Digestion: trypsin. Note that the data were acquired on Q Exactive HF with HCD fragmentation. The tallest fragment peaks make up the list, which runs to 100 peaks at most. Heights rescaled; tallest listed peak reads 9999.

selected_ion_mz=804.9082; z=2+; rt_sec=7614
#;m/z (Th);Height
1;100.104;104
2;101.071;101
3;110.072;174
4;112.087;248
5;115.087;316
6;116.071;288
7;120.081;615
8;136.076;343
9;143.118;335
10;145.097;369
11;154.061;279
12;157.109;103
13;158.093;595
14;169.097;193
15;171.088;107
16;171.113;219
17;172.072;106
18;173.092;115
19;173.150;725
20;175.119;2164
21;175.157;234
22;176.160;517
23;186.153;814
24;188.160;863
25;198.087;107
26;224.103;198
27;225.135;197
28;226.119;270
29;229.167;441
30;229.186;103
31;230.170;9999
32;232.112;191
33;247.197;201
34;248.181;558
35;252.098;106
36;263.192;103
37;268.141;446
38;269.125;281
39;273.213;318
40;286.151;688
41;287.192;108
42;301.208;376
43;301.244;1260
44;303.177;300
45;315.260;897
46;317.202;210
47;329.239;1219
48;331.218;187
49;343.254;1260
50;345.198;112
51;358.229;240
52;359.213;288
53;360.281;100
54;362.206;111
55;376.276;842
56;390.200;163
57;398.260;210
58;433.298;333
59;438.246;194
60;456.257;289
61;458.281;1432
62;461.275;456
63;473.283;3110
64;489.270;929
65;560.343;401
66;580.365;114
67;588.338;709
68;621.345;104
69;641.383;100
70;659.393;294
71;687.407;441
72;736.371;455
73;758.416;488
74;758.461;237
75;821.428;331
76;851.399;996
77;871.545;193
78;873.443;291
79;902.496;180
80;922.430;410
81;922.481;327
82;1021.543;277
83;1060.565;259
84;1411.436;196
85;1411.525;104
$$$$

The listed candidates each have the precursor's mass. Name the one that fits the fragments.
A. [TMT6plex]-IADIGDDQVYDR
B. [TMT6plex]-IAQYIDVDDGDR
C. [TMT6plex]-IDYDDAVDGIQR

(C)

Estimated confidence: 0.99
Peak identities: 230.170 = cleaved tag | 473.283 = y4 | 175.119 = y1 | 458.281 = b2 | 343.254 = b1 | 851.399 = b5 | 315.260 = a1 | 286.151 = y2-NH3 | 158.093 = y1-NH3 | 758.416 = y7 | 736.371 = b4 | 922.430 = b6 | 136.076 = immonium Y | 303.177 = y2 | 873.443 = y8 | 456.257 = y4-NH3 | 112.087 = immonium R-NH3 | 621.345 = b3 | 157.109 = y1-H2O | 101.071 = immonium Q
Likely co-fragmented peptide: [TMT6plex]-VC[Carbamidomethyl]VVTGGTGFVGAR/2 at m/z 804.94, with 489.270 = b2 | 588.338 = b3 | 687.407 = b4 | 821.428 = y9 | 902.496 = b7 | 1021.543 = y11 | 1060.565 = b9